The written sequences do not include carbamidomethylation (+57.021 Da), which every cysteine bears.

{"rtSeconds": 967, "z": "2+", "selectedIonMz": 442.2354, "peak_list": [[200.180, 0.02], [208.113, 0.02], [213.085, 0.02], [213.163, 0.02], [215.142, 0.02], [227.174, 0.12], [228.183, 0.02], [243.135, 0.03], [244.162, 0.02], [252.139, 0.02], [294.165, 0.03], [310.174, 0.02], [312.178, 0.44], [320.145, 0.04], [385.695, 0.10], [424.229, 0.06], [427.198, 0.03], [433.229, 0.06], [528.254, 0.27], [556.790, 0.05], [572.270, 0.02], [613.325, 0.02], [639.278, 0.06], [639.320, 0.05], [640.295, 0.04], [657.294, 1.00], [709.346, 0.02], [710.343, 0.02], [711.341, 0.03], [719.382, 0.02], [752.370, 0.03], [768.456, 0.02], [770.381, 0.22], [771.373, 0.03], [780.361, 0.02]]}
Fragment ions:
* 312.178 = y2
* 427.198 = y3
* 528.254 = y4
* 657.294 = y5
* 770.381 = y6
* 385.695 = y6^2
* 227.174 = b2
* 709.346 = b6
* 294.165 = y2-18
* 639.278 = y5-18
* 320.145 = y5-18^2
* 752.370 = y6-18
* 433.229 = parent-18^2
* 243.135 = internal-LE
Rank 1: LLETDHR 0.99
Mods: none
Formula: C37H62N12O13
Calculated mass: 882.4559 Da
Mass error: +0.4 ppm
Matched intensity: 81%
Cleavages seen: 6 of 6
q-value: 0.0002

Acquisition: Sample from Oncorhynchus mykiss. Conditions of this sample: material: posterior intestinal mucosa; treatment: mock exposure (sterile tryptic soya broth); time: 3 days post exposure; extract: FASP tryptic digest. Cleavage enzyme: trypsin. The instrument was TripleTOF 5600.